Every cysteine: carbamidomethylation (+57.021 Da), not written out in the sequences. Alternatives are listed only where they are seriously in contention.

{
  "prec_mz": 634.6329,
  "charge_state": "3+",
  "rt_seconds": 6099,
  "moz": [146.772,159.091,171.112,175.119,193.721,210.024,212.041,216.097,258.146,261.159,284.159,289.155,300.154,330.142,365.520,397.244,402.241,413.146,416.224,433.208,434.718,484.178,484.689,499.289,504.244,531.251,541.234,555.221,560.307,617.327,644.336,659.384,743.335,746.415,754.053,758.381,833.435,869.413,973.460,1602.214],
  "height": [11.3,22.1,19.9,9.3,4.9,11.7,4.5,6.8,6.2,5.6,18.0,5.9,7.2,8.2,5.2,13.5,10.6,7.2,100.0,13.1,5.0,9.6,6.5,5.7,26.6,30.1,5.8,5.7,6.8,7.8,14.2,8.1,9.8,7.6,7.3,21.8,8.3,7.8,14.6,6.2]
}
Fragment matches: 159.091 (immonium W), 171.112 (b2), 175.119 (y1), 216.097 (internal SQ), 300.154 (b3), 330.142 (internal SQN), 416.224 (y4), 434.718 (y8-H2O²⁺), 531.251 (y5), 644.336 (y6), 743.335 (b7), 758.381 (y7), 869.413 (y8-NH3), 973.460 (y9)
Top hit: AVEWDAAWSQNLDPSGR
Probability: 0.99
Modifications: none
Calculated mass: 1900.8704 Da
Precursor mass error: +3.4 ppm
Explained intensity: 55%
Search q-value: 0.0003
Residues whose order the peaks leave open: A1-V2, W4-A7, S9-Q10, P14-G16

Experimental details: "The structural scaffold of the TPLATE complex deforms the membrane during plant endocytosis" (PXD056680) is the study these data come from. The sample was prepared from Arabidopsis thaliana. Peptides were generated by digestion with trypsin.